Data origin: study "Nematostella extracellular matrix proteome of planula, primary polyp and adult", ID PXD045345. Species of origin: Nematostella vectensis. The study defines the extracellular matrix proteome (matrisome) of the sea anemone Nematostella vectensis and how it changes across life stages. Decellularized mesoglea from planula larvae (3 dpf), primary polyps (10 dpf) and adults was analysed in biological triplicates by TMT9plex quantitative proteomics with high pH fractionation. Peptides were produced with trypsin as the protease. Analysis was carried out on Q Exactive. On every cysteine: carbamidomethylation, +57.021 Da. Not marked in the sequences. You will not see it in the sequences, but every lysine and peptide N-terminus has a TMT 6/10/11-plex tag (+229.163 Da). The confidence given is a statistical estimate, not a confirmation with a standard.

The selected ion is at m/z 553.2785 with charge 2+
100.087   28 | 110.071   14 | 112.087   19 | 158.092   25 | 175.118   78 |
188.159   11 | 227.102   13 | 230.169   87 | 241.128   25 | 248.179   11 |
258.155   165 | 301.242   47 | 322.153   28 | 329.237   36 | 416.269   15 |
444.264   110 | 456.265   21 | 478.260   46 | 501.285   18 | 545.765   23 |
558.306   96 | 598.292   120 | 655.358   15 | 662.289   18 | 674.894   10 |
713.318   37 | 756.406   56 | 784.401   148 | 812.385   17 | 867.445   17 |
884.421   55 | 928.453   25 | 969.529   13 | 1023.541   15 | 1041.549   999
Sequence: VDGGPEM[+15.9949]R
How sure: 99%
Formula: C42[13C]4H77N12[15N]O16S | Share of listed intensity explained: 45% | Bonds covered: 7 of 7 | Species: Nematostella vectensis | Measured neutral mass: 1104.542 Da | Stretches of unproven order: none
Ion assignments:
y_1: 175.118
y_2: 322.153
y_6: 662.289
b_1: 329.237
b_2: 444.264
b_3: 501.285
b_4: 558.306
b_5: 655.358
b_6: 784.401
y_1-17: 158.092
y_2-64: 258.155
y_6-64: 598.292
y_7-64: 713.318
a_1: 301.242
a_2: 416.269
a_6: 756.406
immonium R-17: 112.087
intact tag: 230.169